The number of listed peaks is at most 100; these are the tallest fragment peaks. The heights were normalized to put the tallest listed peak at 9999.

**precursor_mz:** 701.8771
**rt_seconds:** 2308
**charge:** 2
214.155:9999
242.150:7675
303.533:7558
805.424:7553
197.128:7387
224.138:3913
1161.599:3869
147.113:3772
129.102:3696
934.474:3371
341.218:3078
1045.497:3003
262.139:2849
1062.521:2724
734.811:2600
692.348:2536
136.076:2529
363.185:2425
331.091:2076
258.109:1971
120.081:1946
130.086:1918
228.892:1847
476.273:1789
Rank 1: QLVQELSELTDK
P(correct): 0.99
PTMs: none; Molecular formula: C60H103N15O23; Calculated monoisotopic mass: 1401.7351 Da; Share of listed intensity explained: 72%; Cleavages seen: 9 of 11; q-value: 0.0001; Source protein: Glutaredoxin-like protein (PF0094, E7FHW3); Residues: 43-54; Species: Pyrococcus furiosus; Neutral mass: 1401.740 Da
Marked peaks: 129.102 -> y1-H2O, 130.086 -> y1-NH3, 147.113 -> y1, 214.155 -> a2, 224.138 -> b2-H2O, 242.150 -> b2, 258.109 -> internal QE, 262.139 -> y2, 341.218 -> b3, 363.185 -> y3, 476.273 -> y4, 692.348 -> y6, 805.424 -> y7, 934.474 -> y8, 1045.497 -> y9-NH3, 1062.521 -> y9, 1161.599 -> y10

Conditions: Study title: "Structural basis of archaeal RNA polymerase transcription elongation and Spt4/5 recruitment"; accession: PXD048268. Derived from Pyrococcus furiosus. Enzyme: trypsin. Mass spectrometer used: Q Exactive HF.